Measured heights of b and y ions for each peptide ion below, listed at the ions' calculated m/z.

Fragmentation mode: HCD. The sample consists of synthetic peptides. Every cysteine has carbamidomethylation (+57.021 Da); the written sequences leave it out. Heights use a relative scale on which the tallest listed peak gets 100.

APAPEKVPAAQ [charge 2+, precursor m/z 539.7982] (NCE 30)
147.076 55 y1
169.097 98 b2
218.114 30 y2
240.134 68 b3
289.151 2 y3
337.187 4 b4
347.200 4 b7 2+
386.203 68 y4
395.727 2 b8 2+
420.235 92 y8 2+
431.245 5 b9 2+
455.753 9 y9 2+
466.230 4 b5
466.764 12 b10 2+
485.272 6 y5
504.280 35 y10 2+
594.325 7 b6
613.367 5 y6
693.393 41 b7
742.409 8 y7
790.446 3 b8
839.462 100 y8
861.483 21 b9
910.499 36 y9
932.520 32 b10

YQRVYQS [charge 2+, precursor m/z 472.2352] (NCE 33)
106.050 29 y1
234.108 16 y2
292.129 24 b2
448.230 62 b3
547.299 87 b4
652.341 44 y5
710.362 100 b5
780.400 37 y6
838.421 22 b6

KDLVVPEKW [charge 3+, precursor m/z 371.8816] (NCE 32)
205.097 11 y1
244.129 80 b2
280.147 42 y4 2+
333.192 72 y2
357.213 41 b3
456.282 100 b4
462.235 21 y3
555.350 4 b5
559.287 55 y4

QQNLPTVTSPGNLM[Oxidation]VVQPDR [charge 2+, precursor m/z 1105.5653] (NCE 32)
175.119 31 y1
257.124 67 b2
371.167 93 b3
387.199 100 y3
484.251 67 b4
515.257 51 y4
614.326 31 y5
621.319 7 y11 2+
682.352 2 b6
713.394 18 y6
781.420 13 b7
860.429 13 y7
863.943 20 y16 2+
882.468 4 b8
920.485 2 y17 2+
969.500 7 b9
973.514 7 y8
1087.556 7 y9
1144.578 7 y10
1241.631 82 y11
1328.663 42 y12
1429.710 62 y13
1528.779 7 y14
1726.879 36 y16

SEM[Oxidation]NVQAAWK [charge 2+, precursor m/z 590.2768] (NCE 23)
147.113 31 y1
217.082 36 b2
302.166 5 y5 2+
333.192 41 y2
364.117 18 b3
404.229 23 y3
475.266 32 y4
478.160 9 b4
482.239 100 y8 2+
546.761 10 y9 2+
577.229 33 b5
603.325 79 y5
702.393 22 y6
705.287 6 b6
816.436 56 y7
847.361 20 b8
963.472 51 y8
1033.441 21 b9

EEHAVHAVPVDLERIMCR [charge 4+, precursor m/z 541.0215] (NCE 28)
175.119 2 y1
352.162 10 b6 2+
368.191 1 y5 2+
387.680 20 b7 2+
430.222 17 y10 3+
437.214 8 b8 2+
489.255 10 y7 2+
532.610 3 y13 3+
546.768 6 y8 2+
565.633 1 y14 3+
566.257 2 b5
589.312 3 y15 3+
596.302 6 y9 2+
634.998 8 y16 3+
644.829 100 y10 2+
694.363 9 y11 2+
703.316 2 b6
729.881 9 y12 2+
774.353 5 b7
798.411 1 y13 2+
873.421 3 b8